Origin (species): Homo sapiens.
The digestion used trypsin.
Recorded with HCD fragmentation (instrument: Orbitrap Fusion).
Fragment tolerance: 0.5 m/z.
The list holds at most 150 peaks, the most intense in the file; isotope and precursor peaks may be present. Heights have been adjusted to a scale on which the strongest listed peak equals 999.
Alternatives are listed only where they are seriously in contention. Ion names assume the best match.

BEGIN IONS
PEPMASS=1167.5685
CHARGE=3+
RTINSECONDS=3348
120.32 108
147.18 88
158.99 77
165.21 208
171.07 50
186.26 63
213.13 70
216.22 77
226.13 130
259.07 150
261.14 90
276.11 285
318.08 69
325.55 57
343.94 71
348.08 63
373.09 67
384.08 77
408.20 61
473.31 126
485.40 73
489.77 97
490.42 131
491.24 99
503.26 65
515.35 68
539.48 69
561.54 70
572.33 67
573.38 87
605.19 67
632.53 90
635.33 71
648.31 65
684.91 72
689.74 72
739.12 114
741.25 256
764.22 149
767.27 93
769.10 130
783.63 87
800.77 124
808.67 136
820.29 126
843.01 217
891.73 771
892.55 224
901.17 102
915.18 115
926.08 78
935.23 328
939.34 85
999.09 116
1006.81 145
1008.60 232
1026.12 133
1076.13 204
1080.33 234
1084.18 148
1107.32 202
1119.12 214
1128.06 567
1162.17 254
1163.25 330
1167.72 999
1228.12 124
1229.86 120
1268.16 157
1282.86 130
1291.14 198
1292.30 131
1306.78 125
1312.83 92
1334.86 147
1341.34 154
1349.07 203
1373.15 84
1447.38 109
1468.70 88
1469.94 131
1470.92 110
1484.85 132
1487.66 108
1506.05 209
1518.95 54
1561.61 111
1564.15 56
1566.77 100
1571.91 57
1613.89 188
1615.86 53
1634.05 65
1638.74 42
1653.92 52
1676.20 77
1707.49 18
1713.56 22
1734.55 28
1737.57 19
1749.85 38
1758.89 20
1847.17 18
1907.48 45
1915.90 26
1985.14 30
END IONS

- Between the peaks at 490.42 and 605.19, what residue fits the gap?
  That is a gap of 114.77, so it matches aspartate (D) (residue mass 115.03).

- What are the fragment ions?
  y17^2 = 891.73, y22^2 = 1128.06, y23^2 = 1163.25, y18^2 = 935.23, b2 = 276.11, y16^2 = 843.01, y29^2 or b28^2 = 1506.05, y26^2 = 1349.07, y25^2 = 1291.14, b2-NH3 = 259.07, y21^2 = 1084.18, y5 = 490.42, b4-H2O or y5-NH3 = 473.31, y12 = 1229.86, y19^2 = 999.09, b14-NH3 = 1487.66, y1 = 147.18, y18-H2O^2 = 926.08, y10^2 = 515.35, y6 = 605.19, b15-NH3 = 1615.86

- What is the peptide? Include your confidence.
  FQSQADQDQQASGLQSPPSRDLSPTLIDNSAAK
Reliability: 99%

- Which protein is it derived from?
  CTTNBP2 N-terminal-like protein (CTTNBP2NL, Q9P2B4), residues 466 to 498.

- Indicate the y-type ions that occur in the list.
  y1, y5, y6, y10, y12, y16, y17, y18, y19, y21, y22, y23, y25 and y26.